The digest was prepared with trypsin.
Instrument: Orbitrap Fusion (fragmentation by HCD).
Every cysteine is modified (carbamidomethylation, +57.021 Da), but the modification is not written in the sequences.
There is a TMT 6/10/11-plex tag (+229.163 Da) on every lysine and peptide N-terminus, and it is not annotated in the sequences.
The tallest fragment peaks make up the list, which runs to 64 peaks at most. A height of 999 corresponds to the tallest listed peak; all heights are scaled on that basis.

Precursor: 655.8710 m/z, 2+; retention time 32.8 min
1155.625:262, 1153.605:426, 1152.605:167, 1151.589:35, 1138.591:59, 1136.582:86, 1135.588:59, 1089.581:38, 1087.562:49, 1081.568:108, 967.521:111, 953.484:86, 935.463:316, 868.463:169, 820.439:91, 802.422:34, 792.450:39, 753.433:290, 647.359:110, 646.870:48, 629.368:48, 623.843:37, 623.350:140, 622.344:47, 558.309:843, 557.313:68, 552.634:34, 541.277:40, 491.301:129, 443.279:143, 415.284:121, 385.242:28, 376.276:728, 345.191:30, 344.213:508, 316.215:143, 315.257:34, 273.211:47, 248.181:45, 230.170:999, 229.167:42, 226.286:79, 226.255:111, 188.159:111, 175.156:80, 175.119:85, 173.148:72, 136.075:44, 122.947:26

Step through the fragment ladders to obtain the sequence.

The 2+ precursor ion, m/z 655.8710, has neutral mass 1309.727 Da.

y series (read from the C-terminus; start 19.018, water plus a proton):
y1 376.276: +357.258 = K(+229.16)
y2 491.301: +115.025 = D
y4 753.433: +262.132 = a mass that would fit V + Y
y5 868.463: +115.030 = D
y6 967.521: +99.058 = V
Remainder from the last y ion to MH+: 343.21 = N with the terminal +229.16

The b series is read from the N-terminus and starts from a proton (1.007):
b1 344.213: +343.206 = N with the terminal +229.16
b2 443.279: +99.066 = V
b3 558.309: +115.030 = D
b5 820.439: +262.130 = a mass that would fit V + Y
b6 935.463: +115.024 = D
From the last b ion to the whole peptide (MH+, less water): 357.26 = K(+229.16)

Result: NVD[262.130 Da]DK, incomplete where a mass is shown.

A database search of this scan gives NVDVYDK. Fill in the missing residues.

VY weighs 262.132, for the gap of 262.130.
Total: 1309.728 Da calculated, 1309.727 Da from the precursor.

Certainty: 98%
Assignments: 136.075 Imm-Y, 230.170 intact tag, 316.215 a1, 344.213 b1, 376.276 y1, 415.284 a2, 443.279 b2, 491.301 y2, 541.277 b3-NH3, 558.309 b3, 646.870 precursor-H2O 2+, 647.359 precursor-NH3 2+, 753.433 y4, 802.422 b5-H2O, 820.439 b5, 868.463 y5, 935.463 b6, 967.521 y6